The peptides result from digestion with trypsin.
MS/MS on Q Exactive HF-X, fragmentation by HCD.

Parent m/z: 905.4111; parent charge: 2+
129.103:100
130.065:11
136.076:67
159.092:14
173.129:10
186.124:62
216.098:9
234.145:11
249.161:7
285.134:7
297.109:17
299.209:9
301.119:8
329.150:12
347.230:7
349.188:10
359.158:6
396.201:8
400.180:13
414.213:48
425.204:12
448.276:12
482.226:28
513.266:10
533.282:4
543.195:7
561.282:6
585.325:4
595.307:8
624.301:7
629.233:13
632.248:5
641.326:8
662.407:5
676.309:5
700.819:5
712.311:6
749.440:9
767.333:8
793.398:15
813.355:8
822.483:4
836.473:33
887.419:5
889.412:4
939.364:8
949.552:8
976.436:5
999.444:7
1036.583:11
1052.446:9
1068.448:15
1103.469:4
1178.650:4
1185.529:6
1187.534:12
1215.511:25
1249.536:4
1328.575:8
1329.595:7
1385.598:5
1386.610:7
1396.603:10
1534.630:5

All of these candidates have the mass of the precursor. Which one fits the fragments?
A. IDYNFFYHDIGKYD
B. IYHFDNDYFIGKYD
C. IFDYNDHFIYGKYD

B fits best. Counting the matched b and y ions gives 7 for A, 14 for B and 6 for C.

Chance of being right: 0.99
Peak assignments:
- y2, 297.109
- y3, 425.204
- y4, 482.226
- y5, 595.307
- y10, 1249.536
- y11, 1396.603
- y12²⁺, 767.333
- b3, 414.213
- b4, 561.282
- b5, 676.309
- b8, 1068.448
- b9, 1215.511
- b10, 1328.575
- b11, 1385.598
- y7-H2O, 887.419
- b3-H2O, 396.201
- a2, 249.161
- internal-IGK, 299.209
- internal-GKY, 349.188
- imm(Y), 136.076
- b11+i, 1386.610